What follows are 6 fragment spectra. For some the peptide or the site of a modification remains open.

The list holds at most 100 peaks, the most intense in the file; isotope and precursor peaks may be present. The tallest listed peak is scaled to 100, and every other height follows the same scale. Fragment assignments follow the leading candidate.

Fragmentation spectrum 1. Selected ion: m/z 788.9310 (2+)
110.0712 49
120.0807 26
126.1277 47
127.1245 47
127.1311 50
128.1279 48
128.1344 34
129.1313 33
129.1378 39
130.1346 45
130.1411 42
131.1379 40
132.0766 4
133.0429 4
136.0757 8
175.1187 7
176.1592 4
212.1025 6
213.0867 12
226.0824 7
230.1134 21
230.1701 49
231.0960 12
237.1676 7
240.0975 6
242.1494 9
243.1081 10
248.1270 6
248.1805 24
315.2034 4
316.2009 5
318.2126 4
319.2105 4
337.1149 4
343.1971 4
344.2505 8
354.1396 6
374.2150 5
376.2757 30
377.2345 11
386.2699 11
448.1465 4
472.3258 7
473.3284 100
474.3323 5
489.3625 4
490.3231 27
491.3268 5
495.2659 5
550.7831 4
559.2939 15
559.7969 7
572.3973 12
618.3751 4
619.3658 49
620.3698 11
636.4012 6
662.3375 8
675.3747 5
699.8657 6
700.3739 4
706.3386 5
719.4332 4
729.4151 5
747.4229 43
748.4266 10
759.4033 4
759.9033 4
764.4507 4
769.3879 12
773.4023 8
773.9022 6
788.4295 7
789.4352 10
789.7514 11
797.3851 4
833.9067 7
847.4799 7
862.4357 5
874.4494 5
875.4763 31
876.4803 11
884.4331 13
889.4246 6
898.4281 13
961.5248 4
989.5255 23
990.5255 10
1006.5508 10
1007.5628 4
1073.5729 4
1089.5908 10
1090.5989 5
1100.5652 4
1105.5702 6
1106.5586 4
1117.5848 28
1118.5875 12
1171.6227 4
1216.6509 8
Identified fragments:
mz,ion
248.1270,y2 +QT
377.2345,b1 +(+229.16)-F
490.3231,b2 +L
619.3658,b3 +E
747.4229,b4 +Q
875.4763,b5 +Q
989.5255,b6 +N
1117.5848,b7 +Q
1216.6509,b8 +V
230.1134,y2-H2O
231.0960,y2-NH3
343.1971,y3-H2O
729.4151,b4-H2O
1100.5652,b7-NH3
719.4332,a4
961.5248,a6
1089.5908,a7
120.0807,immonium F
230.1701,whole tag
126.1277,reporter
127.1245,reporter
127.1311,reporter
128.1279,reporter
128.1344,reporter
129.1313,reporter
129.1378,reporter
130.1346,reporter
130.1411,reporter
131.1379,reporter
491.3268,b2 13C
620.3698,b3 13C
748.4266,b4 13C
876.4803,b5 13C
990.5255,b6 13C
1090.5989,a7 13C
1118.5875,b7 13C
Best candidate: (+229.16)-FLEQQNQVLQT
Match confidence: very high

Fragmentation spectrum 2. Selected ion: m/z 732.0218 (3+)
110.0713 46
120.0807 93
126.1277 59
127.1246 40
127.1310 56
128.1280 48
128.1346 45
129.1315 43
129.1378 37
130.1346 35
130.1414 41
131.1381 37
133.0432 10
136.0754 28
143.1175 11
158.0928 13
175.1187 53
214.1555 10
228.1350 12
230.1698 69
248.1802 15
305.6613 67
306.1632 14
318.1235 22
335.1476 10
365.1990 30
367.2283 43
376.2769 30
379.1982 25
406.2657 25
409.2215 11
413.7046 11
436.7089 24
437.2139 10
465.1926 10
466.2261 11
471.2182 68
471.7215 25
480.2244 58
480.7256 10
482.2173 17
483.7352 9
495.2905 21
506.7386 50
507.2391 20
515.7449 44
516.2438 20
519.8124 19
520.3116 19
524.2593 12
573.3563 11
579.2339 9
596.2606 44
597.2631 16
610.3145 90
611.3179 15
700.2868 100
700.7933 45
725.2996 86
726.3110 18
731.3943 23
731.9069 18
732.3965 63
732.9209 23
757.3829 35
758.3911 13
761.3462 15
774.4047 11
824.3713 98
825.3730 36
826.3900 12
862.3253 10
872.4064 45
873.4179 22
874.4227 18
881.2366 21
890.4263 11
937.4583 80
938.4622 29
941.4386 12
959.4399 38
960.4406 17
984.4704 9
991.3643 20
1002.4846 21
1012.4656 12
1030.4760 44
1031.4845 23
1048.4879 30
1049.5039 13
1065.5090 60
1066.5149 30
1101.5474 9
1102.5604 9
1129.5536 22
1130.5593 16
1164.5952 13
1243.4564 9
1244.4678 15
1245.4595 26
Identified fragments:
mz,ion
175.1187,y1 +R
335.1476,y2 +C(+57.02)
482.2173,y3 +F
596.2606,y4 +N
725.2996,y5 +E
824.3713,y6 +V
937.4583,y7 +L
1065.5090,y8 +Q
1164.5952,y9 +V
367.2283,b1 +(+229.16)-H
495.2905,b2 +Q
610.3145,b3 +D
305.6613,b3 2+
757.3829,b4 +F
379.1982,b4 2+
872.4064,b5 +N(+0.98)
436.7089,b5 2+
959.4399,b6 +S
480.2244,b6 2+
1030.4760,b7 +A
515.7449,b7 2+
1129.5536,b8 +V
158.0928,y1-NH3
318.1235,y2-NH3
465.1926,y3-NH3
579.2339,y4-NH3
1048.4879,y8-NH3
524.2593,y8-H2O 2+
941.4386,b6-H2O
471.2182,b6-H2O 2+
1012.4656,b7-H2O
506.7386,b7-H2O 2+
1002.4846,a7
1101.5474,a8
228.1350,internal VQ
110.0713,immonium H
120.0807,immonium F
133.0432,immonium C(cam)
230.1698,whole tag
126.1277,reporter
127.1246,reporter
127.1310,reporter
128.1280,reporter
128.1346,reporter
129.1315,reporter
129.1378,reporter
130.1346,reporter
130.1414,reporter
131.1381,reporter
306.1632,b3 2+ 13C
437.2139,b5 2+ 13C
471.7215,b6-H2O 2+ 13C
480.7256,b6 2+ 13C
507.2391,b7-H2O 2+ 13C
516.2438,b7 2+ 13C
597.2631,y4 13C
611.3179,b3 13C
758.3911,b4 13C
825.3730,y6 13C
938.4622,y7 13C
960.4406,b6 13C
1031.4845,b7 13C
1066.5149,y8 13C
1102.5604,a8 13C
1130.5593,b8 13C
Best candidate: (+229.16)-HQDFN(+0.98)SAVQLVENFC(+57.02)R
Match confidence: very high

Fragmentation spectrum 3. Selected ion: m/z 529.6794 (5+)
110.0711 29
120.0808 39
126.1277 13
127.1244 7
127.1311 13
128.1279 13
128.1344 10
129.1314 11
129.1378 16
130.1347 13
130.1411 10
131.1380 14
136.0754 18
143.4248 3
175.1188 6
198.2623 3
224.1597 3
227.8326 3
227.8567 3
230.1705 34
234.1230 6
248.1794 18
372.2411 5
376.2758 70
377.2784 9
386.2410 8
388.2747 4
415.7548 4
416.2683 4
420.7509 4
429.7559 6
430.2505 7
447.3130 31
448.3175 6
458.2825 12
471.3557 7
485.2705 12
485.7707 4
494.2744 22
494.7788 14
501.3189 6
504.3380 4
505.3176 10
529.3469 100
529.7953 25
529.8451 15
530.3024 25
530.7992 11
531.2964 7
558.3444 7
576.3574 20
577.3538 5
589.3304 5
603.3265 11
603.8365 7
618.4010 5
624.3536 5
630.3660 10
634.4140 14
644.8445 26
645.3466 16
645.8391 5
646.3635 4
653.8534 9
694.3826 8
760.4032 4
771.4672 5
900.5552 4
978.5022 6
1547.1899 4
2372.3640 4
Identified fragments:
mz,ion
376.2758,y1 +K(+229.16)
447.3130,y2 +A
224.1597,y2 2+
576.3574,y3 +E
978.5022,y7
471.3557,b2 +(+229.16)-KL
634.4140,b3 +Y
771.4672,b4 +H
386.2410,b4 2+
429.7559,b5 2+ +S
494.2744,b6 2+ +E
603.3265,b8 2+ +AF
653.8534,b9 2+ +T
760.4032,b11 2+ +VN
558.3444,y3-H2O
420.7509,b5-H2O 2+
485.2705,b6-H2O 2+
644.8445,b9-H2O 2+
694.3826,b10-H2O 2+
110.0711,immonium H
120.0808,immonium F
136.0754,immonium Y
230.1705,whole tag
126.1277,reporter
127.1244,reporter
127.1311,reporter
128.1279,reporter
128.1344,reporter
129.1314,reporter
129.1378,reporter
130.1347,reporter
130.1411,reporter
131.1380,reporter
377.2784,y1 13C
448.3175,y2 13C
485.7707,b6-H2O 2+ 13C
494.7788,b6 2+ 13C
645.3466,b9-H2O 2+ 13C
Best candidate: (+229.16)-KLYHSEAFTVNFGDTEEAK(+229.16)
Match confidence: low
Competing matches: K(+229.16)LYHSEAFTVNFGDTEEAK(+229.16) - low
Positional isomers that this scan does not fully resolve.

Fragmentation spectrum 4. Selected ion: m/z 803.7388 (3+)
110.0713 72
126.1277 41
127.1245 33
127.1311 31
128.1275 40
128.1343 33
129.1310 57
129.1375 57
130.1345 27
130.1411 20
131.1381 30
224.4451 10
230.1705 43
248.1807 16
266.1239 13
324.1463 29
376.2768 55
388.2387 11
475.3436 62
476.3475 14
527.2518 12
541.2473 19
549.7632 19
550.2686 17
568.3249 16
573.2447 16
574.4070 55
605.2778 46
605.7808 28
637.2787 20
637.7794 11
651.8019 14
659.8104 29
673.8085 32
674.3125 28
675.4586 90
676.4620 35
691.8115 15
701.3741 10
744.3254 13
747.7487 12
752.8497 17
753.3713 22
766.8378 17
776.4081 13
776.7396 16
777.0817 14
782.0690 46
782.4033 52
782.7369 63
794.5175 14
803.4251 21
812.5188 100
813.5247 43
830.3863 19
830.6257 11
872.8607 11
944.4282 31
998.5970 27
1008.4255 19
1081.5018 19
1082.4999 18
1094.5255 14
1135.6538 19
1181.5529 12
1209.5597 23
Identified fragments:
mz,ion
376.2768,y1 +K(+229.16)
475.3436,y2 +V
574.4070,y3 +V
675.4586,y4 +T
812.5188,y5 +H
998.5970,y6 +W
1135.6538,y7 +H
568.3249,y7 2+
1008.4255,b6
573.2447,b7 2+ +H
637.2787,b8 2+ +Q
794.5175,y5-H2O
830.3863,b5-CH4SO
944.4282,b6-CH4SO
782.0690,precursor-CH4SO 3+
266.1239,internal HQ
324.1463,internal HW
110.0713,immonium H
230.1705,whole tag
126.1277,reporter
127.1245,reporter
127.1311,reporter
128.1275,reporter
128.1343,reporter
129.1310,reporter
129.1375,reporter
130.1345,reporter
130.1411,reporter
131.1381,reporter
476.3475,y2 13C
637.7794,b8 2+ 13C
676.4620,y4 13C
782.4033,precursor-CH4SO 3+ 13C
782.7369,precursor-CH4SO 3+ 13C2
813.5247,y5 13C
Best candidate: (+229.16)-M(+15.99)EVC(+57.02)ENHQHWHTVVK(+229.16) with an M+1 precursor
Match confidence: very high

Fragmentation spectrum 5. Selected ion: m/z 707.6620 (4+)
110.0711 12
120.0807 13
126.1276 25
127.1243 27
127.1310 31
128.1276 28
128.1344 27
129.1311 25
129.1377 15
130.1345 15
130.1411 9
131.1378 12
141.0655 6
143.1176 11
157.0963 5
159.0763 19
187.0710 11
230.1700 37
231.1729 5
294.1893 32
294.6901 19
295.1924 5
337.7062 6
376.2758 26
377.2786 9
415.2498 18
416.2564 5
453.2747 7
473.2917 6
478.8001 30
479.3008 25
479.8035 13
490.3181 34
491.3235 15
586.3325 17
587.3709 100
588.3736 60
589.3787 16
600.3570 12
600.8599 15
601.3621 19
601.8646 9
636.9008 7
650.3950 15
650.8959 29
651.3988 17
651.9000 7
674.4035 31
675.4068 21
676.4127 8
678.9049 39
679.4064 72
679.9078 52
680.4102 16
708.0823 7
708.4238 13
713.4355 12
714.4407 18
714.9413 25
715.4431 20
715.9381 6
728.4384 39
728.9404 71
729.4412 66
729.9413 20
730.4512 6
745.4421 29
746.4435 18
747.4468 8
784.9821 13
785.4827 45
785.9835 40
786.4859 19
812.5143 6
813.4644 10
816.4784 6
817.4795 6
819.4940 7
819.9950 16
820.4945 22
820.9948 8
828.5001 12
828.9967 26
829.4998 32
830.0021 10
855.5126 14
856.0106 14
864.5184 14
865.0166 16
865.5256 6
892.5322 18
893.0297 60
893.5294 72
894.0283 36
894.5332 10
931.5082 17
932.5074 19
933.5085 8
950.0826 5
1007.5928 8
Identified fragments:
mz,ion
376.2758,y1 +K(+229.16)
490.3181,y2 +N
587.3709,y3 +P
294.1893,y3 2+
674.4035,y4 +S
337.7062,y4 2+
745.4421,y5 +A
816.4784,y6 +A
931.5082,y7 +N(+0.98)
415.2498,b2 +(+229.16)-GQ
478.8001,b5 2+ +PSK(+229.16)
600.8599,b7 2+ +PF
650.3950,b8 2+ +V
678.9049,b9 2+ +G
728.4384,b10 2+ +V
784.9821,b11 2+ +L
828.5001,b12 2+ +S
892.5322,b14 2+ +AG
473.2917,y2-NH3
819.4940,b12-H2O 2+
120.0807,immonium F
230.1700,whole tag
126.1276,reporter
127.1243,reporter
127.1310,reporter
128.1276,reporter
128.1344,reporter
129.1311,reporter
129.1377,reporter
130.1345,reporter
130.1411,reporter
131.1378,reporter
231.1729,whole tag 13C
294.6901,y3 2+ 13C
295.1924,y3 2+ 13C2
377.2786,y1 13C
416.2564,b2 13C
479.3008,b5 2+ 13C
479.8035,b5 2+ 13C2
491.3235,y2 13C
588.3736,y3 13C
589.3787,y3 13C2
601.3621,b7 2+ 13C
601.8646,b7 2+ 13C2
675.4068,y4 13C
676.4127,y4 13C2
746.4435,y5 13C
747.4468,y5 13C2
817.4795,y6 13C
932.5074,y7 13C
933.5085,y7 13C2
Best candidate: (+229.16)-GQPSK(+229.16)PFVGVLSAGIN(+0.98)AASPNK(+229.16)
Match confidence: high

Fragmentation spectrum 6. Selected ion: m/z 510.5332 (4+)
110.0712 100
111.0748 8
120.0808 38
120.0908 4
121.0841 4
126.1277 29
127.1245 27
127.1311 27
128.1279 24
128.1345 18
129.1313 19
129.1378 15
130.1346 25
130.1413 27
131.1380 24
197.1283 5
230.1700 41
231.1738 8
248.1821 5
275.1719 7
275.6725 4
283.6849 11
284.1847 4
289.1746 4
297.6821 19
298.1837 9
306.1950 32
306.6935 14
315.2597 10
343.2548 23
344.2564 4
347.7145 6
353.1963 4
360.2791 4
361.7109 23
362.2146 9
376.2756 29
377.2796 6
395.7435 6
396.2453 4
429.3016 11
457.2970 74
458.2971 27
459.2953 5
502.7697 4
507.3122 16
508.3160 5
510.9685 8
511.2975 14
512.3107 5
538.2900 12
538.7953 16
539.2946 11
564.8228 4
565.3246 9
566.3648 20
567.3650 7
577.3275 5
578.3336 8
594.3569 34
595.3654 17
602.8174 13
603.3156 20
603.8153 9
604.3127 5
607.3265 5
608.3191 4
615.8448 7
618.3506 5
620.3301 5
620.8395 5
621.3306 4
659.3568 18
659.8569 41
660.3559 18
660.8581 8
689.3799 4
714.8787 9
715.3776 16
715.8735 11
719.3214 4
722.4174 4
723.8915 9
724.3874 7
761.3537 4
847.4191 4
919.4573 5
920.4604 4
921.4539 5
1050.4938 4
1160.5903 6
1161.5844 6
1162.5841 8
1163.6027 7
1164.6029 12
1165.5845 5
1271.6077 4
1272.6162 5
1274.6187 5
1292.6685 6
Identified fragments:
mz,ion
376.2756,y1 +K(+229.16)
507.3122,y2 +M
602.8174,y8 2+
659.3568,y9 2+ +L
343.2548,b1 +(+229.16)-L
457.2970,b2 +N
594.3569,b3 +H
297.6821,b3 2+
722.4174,b4 +Q
361.7109,b4 2+
618.3506,y3-NH3
714.8787,y10-NH3 2+
577.3275,b3-NH3
353.1963,b4-NH3 2+
620.3301,b9-H2O 2+
315.2597,a1
429.3016,a2
566.3648,a3
110.0712,immonium H
120.0808,immonium F
230.1700,whole tag
126.1277,reporter
127.1245,reporter
127.1311,reporter
128.1279,reporter
128.1345,reporter
129.1313,reporter
129.1378,reporter
130.1346,reporter
130.1413,reporter
131.1380,reporter
111.0748,immonium H 13C
121.0841,immonium F 13C
231.1738,whole tag 13C
298.1837,b3 2+ 13C
344.2564,b1 13C
362.2146,b4 2+ 13C
377.2796,y1 13C
458.2971,b2 13C
508.3160,y2 13C
567.3650,a3 13C
595.3654,b3 13C
Best candidate: (+229.16)-LNHQLEGLTFQMK(+229.16) with a sodium ion in place of a proton (+21.982 Da) (unlocalised)
Match confidence: high

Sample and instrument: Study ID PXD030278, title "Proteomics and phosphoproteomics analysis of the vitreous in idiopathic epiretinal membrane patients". The sample originates from Homo sapiens. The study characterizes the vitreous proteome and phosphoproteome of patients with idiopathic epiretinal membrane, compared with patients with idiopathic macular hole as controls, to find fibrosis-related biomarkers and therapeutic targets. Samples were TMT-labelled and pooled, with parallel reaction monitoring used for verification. Conditions of this sample: material: vitreous humor. Protease: trypsin. Note that the data were acquired on Orbitrap Exploris 480 with HCD fragmentation.